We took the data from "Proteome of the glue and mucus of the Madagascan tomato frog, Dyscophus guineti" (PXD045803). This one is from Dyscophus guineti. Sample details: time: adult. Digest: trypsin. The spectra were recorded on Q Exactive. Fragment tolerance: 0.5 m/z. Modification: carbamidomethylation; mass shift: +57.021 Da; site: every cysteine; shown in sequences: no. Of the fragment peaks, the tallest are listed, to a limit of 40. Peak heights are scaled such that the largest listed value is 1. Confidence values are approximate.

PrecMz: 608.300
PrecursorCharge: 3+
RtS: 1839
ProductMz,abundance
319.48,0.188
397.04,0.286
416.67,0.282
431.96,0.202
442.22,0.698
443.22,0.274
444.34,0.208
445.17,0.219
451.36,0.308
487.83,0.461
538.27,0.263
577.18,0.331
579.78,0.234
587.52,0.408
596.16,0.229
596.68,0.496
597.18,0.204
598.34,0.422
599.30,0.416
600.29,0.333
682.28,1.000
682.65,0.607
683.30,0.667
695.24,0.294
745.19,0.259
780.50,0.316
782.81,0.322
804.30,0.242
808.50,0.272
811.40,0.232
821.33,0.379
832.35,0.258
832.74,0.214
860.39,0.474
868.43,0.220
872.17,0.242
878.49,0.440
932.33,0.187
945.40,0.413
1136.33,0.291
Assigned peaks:
442.22: y4
821.33: y7 +TYD
878.49: y8 +G
832.35: b7
416.67: b7 2+
945.40: b8 +I
804.30: y7-NH3
682.28: b12-H2O 2+
538.27: y10-NH3 2+ or y10-H2O 2+
443.22: y4 iso1
Ranking:
  GMKPWMTIGTYDPPTK (0.90)
Elemental formula: C83H127N19O23S2
Calculated monoisotopic mass: 1821.8794 Da
Share of listed intensity explained: 31%
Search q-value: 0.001
Protein match: PRIT domain-containing protein (A0AAU7BBB6)
Order not fixed by the main ion series: G1-T7, T10-D12, P13-K16